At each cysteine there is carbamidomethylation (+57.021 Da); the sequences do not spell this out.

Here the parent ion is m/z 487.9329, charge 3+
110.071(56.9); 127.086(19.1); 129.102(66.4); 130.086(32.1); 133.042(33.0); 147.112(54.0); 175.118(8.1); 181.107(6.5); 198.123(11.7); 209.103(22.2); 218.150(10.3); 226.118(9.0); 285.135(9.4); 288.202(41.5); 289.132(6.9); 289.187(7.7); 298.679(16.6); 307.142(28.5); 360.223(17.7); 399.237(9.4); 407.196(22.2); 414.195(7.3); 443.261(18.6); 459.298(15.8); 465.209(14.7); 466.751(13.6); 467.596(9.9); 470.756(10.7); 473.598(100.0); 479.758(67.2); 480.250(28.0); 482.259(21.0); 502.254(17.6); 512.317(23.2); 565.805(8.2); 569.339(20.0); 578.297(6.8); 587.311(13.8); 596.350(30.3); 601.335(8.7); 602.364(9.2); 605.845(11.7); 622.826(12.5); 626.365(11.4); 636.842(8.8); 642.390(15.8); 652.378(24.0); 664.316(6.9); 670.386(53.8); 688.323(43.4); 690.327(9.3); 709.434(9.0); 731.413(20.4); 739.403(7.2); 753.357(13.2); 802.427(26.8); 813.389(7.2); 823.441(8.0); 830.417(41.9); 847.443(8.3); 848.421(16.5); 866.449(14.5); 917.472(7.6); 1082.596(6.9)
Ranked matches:
1. HAK(carb)SGGTALHVAAAK [likely]
2. (carb)-HAKSGGTALHVAAAK [unlikely]
The fragments leave the site open.
Source protein: Protein phosphatase 1 regulatory subunit 12A (PPP1R12A, O14974) | Species: Homo sapiens
Labelled peaks (best match): imm(H) = 110.071, y1-H2O = 129.102, y1-NH3 = 130.086, y1 = 147.112, a2 = 181.107, b2 = 209.103, y2 = 218.150, y3 = 289.187, y6²⁺ = 298.679, y4 = 360.223, prec-NH3³⁺ = 482.259, b10²⁺ = 502.254, b12-H2O²⁺ = 578.297, b12²⁺ = 587.311, y6 = 596.350, b13²⁺ = 622.826, b7-H2O = 664.316, y7 = 709.434, b8 = 753.357, b9 = 866.449, y12 = 1082.596

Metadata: Organism(s): Homo sapiens. Proteomic analysis of colon biopsy tissue from ulcerative colitis patients, comparing responders and non-responders to infliximab, and severe versus mild disease without infliximab history. The aim is to identify candidate drug targets and predictors of non-response to infliximab. Experimental condition: material: colon biopsy tissue; clinical group: severe ulcerative colitis; treatment: none (no infliximab history). Proteins were proteolysed with trypsin. MS2 spectra: HCD, acquired on Orbitrap Exploris 480.